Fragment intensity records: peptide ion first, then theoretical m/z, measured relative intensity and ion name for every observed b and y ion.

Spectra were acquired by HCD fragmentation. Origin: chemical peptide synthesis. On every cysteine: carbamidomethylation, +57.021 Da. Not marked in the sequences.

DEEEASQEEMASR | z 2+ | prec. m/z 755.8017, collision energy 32
[175.119]=90 "y1"
[245.077]=649 "b2"
[262.151]=160 "y2"
[333.188]=200 "y3"
[374.119]=330 "b3"
[464.229]=230 "y4"
[503.162]=150 "b4"
[574.199]=60 "b5"
[593.271]=270 "y5"
[661.231]=20 "b6"
[722.314]=390 "y6"
[789.290]=10 "b7"
[850.372]=300 "y7"
[937.404]=999 "y8"
[1008.441]=759 "y9"
[1137.484]=380 "y10"
[1266.527]=150 "y11"

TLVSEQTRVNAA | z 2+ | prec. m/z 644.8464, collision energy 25
[161.092]=50 "y2"
[215.139]=829 "b2"
[275.135]=80 "y3"
[314.207]=290 "b3"
[374.203]=40 "y4"
[401.239]=60 "b4"
[458.248]=30 "b8++"
[488.246]=30 "y9++"
[507.783]=30 "b9++"
[530.305]=120 "y5"
[537.781]=260 "y10++"
[564.804]=200 "b10++"
[594.323]=20 "y11++"
[600.323]=240 "b11++"
[631.352]=190 "y6"
[658.341]=30 "b6"
[759.411]=220 "y7"
[888.453]=180 "y8"
[915.489]=130 "b8"
[975.485]=999 "y9"
[1014.558]=190 "b9"
[1074.554]=619 "y10"
[1128.601]=60 "b10"

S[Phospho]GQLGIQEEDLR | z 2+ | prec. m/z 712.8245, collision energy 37
[175.119]=200 "y1"
[225.027]=30 "b2"
[288.203]=839 "y2"
[353.086]=370 "b3"
[403.230]=90 "y3"
[466.170]=20 "b4"
[523.191]=10 "b5"
[532.273]=110 "y4"
[661.315]=180 "y5"
[789.374]=350 "y6"
[902.458]=190 "y7"
[959.479]=999 "y8"
[1072.563]=599 "y9"

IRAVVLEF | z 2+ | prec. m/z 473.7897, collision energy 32
[166.086]=999 "y1"
[270.192]=40 "b2"
[295.129]=20 "y2"
[341.230]=30 "b3"
[440.298]=190 "b4"
[539.366]=789 "b5"
[652.450]=809 "b6"
[781.493]=879 "b7"

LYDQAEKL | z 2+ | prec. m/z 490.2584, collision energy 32
[132.102]=50 "y1"
[260.197]=579 "y2"
[277.155]=200 "b2"
[389.239]=190 "y3"
[392.182]=90 "b3"
[460.277]=280 "y4"
[588.335]=330 "y5"
[591.277]=50 "b5"
[703.362]=999 "y6"
[848.415]=40 "b7"
[866.425]=569 "y7"